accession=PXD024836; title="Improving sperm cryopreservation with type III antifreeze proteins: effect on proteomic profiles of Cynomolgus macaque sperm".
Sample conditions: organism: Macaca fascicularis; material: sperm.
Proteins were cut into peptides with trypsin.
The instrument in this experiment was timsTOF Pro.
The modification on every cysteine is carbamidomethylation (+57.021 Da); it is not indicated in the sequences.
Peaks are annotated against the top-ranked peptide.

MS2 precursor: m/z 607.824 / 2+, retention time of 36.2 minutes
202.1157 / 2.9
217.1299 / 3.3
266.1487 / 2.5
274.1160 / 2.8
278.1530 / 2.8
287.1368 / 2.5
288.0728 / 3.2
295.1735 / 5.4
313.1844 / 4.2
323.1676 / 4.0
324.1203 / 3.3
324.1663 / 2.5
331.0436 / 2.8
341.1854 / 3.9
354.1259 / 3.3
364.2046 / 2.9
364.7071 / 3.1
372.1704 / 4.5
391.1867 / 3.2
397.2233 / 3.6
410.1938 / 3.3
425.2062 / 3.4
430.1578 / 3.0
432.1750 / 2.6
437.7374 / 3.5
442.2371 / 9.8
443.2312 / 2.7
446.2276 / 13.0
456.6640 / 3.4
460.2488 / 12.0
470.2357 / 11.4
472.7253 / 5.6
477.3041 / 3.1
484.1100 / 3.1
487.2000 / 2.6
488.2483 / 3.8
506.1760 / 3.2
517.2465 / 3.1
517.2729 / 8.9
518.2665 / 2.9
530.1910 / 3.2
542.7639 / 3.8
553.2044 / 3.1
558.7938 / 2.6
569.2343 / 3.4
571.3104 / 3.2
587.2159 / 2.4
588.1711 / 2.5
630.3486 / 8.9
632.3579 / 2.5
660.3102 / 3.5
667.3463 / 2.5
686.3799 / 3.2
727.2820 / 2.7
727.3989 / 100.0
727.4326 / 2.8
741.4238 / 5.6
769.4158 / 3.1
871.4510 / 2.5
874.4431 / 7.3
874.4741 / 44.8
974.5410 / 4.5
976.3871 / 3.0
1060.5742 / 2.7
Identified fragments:
446.23	y4
517.27	y5
630.35	y6
727.40	y7
364.20	y7(2+)
874.47	y8
437.74	y8(2+)
1060.57	y10
341.19	b4
488.25	b5
769.42	b8
323.17	b4-H2O
470.24	b5-H2O
313.18	a4
460.25	a5
741.42	a8
Best candidate: GPSVFPLAPSSR
Est. probability: 0.99
Share of listed intensity explained: 59%; Backbone bonds with an ion: 6 of 11; Neutral mass: 1213.633 Da; Order not fixed by the main ion series: G1-P2, S3-V4, P9-R12